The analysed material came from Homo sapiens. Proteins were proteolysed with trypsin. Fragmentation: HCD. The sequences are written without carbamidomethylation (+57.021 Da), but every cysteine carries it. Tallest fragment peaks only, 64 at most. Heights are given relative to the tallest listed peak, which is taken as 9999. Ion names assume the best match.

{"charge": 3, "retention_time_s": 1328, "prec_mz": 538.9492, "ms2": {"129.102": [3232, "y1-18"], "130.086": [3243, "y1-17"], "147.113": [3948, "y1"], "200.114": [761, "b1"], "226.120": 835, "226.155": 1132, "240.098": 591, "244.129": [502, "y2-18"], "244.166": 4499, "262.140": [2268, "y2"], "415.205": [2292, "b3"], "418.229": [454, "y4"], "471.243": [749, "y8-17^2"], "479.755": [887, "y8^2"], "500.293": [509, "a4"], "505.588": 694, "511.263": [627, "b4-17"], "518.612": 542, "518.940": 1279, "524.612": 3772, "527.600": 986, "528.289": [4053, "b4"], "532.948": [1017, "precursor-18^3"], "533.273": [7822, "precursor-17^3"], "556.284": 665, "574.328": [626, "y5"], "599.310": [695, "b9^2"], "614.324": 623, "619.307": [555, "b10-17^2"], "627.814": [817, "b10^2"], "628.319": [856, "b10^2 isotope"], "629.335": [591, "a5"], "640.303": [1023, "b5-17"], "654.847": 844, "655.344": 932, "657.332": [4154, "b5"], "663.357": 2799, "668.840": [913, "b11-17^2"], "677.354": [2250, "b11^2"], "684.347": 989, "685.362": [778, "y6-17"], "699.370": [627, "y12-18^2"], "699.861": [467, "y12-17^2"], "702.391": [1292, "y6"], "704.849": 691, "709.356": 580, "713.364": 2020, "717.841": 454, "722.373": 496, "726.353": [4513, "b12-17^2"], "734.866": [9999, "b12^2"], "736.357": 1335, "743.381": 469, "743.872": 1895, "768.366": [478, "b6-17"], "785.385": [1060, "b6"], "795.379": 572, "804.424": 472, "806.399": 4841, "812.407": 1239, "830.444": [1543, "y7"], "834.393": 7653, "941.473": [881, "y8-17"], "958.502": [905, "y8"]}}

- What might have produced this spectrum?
  (+43.01)-RQSLEQQQRGVDK [99%]

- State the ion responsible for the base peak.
  The peak at m/z 734.866 is b12^2: the first 12 residues (RQSLEQQQRGVD), charge 2+.

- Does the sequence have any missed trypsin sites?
  2, on the C-terminal side of R1 and R9.

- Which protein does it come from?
  Zinc finger protein 609 (ZNF609, O15014), residues 1011 to 1023.

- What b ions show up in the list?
  b1, b3, b4, b5, b6, b9, b10, b11 and b12.